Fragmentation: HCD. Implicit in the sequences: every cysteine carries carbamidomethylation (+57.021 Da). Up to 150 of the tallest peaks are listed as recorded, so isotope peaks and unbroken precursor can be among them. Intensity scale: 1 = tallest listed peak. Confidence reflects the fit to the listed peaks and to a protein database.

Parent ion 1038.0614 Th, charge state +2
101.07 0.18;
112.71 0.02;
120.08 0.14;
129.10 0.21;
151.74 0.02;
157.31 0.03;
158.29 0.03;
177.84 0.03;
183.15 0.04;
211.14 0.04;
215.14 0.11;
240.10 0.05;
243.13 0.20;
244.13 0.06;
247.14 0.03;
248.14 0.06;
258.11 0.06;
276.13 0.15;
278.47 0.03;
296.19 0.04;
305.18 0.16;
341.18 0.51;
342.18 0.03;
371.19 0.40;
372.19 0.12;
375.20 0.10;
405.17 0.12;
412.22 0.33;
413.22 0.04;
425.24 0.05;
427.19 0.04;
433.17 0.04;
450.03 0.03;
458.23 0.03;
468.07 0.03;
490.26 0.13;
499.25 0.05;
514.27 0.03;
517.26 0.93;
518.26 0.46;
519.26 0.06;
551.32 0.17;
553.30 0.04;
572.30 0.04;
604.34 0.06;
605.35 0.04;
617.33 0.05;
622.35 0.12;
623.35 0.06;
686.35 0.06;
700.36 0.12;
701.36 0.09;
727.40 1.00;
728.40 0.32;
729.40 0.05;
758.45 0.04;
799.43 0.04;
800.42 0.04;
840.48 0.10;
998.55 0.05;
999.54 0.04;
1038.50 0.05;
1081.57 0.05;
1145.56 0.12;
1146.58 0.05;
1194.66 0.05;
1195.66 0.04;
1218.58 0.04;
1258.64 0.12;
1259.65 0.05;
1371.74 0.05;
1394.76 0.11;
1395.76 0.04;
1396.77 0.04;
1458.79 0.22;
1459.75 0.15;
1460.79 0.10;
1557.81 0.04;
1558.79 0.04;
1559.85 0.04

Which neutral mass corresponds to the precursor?
The m/z less the proton mass (1.00728), all multiplied by 2, is 2074.108 Da.

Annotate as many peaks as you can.
305.18 y3, 517.26 y5, 727.40 y7, 840.48 y8, 998.55 y10, 1371.74 y13, 1458.79 y14, 243.13 b2, 371.19 b3, 617.33 b5, 499.25 y5-H2O, 686.35 b6-H2O, 799.43 b7-H2O, 800.42 b7-NH3, 215.14 a2, 183.15 internal IP-CO, 211.14 internal IP, 240.10 internal EQ-H2O, 247.14 internal FV, 248.14 internal QF-CO, 258.11 internal EQ, 276.13 internal QF, 341.18 internal PDK, 375.20 internal QFV, 405.17 internal EQF, 412.22 internal PDKA, 551.32 internal PLPDK, 622.35 internal PLPDKA, 101.07 imm. Q, 120.08 imm. F, 342.18 internal PDK iso1, 372.19 b3 iso1, 413.22 internal PDKA iso1, 518.26 y5 iso1, 519.26 y5 iso2, 623.35 internal PLPDKA iso1, 728.40 y7 iso1, 729.40 y7 iso2, 999.54 y10 iso1

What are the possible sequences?
- LEQFVSILM(ox)ASIPLPDKAS: 99%

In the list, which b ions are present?
b2, b3 and b5.

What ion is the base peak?
m/z 727.40 is labelled y7, which refers to the last 7 residues (PLPDKAS), charge 1+.